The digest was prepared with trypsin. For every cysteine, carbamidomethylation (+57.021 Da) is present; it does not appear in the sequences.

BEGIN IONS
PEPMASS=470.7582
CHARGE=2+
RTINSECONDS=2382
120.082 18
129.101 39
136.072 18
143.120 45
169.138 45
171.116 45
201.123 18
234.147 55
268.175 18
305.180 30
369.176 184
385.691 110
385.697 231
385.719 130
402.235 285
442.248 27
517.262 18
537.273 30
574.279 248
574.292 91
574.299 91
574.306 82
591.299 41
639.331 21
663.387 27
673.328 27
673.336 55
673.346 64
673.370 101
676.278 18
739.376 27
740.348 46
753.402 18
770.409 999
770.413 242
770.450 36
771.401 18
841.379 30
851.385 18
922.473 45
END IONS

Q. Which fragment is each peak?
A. y8 (770.409), y4 (402.235), y6 (574.279), int PVGD (369.176), y7 (673.346), y2 (234.147), a2 (143.120), b2 (171.116), y1-18 (129.101), y3 (305.180), y9^2 (442.248), y5 (517.262)

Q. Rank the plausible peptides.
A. GLPVGDPASK, 99%

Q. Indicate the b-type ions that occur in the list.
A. b2.